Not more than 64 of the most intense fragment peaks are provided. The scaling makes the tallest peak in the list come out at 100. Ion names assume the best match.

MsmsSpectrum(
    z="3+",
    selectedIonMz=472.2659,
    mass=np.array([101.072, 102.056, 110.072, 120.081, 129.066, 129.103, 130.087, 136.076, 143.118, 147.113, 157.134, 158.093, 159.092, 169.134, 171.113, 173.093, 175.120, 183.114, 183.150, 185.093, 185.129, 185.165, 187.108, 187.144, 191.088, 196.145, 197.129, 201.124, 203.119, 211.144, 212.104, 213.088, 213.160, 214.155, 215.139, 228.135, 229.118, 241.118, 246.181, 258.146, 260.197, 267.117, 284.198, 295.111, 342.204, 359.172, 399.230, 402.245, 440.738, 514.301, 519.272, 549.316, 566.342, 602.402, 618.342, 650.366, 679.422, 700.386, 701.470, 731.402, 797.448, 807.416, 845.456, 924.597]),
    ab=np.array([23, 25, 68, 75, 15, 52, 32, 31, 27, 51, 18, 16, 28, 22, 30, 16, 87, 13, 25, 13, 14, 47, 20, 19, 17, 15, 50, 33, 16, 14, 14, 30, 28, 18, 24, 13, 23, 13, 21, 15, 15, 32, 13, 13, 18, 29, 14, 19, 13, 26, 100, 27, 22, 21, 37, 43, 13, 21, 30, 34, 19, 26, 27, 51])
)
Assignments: y1 +R 175.12; y3++ +VM 203.12; y5 +GG 519.27; y6 +V 618.34; b2 +IG 171.11; b3 +I 284.20; b9 797.45; y1-NH3 158.09; a2 143.12; Q immonium 101.07
ID: IGIVGATGQVGGVMR 90%
Modified residues: none
Chemical formula: C60H107N19O18S
Calculated mass: 1413.7762 Da
Precursor mass error: -0.2 ppm
Share of listed intensity explained: 21%
Cleavages seen: 6 of 14
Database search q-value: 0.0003
Protein: Aspartate-semialdehyde dehydrogenase (asd2, A0ABY3Z7M0)
Location: 3-17
Precursor neutral mass: 1413.776 Da

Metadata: Material from Streptomyces rimosus subsp. rimosus was analysed. Conditions of this sample: material: cells. Proteins were digested with trypsin. Spectra were acquired on Q Exactive HF. Where isotope peaks gave a fragment's charge, it was converted to its singly charged m/z.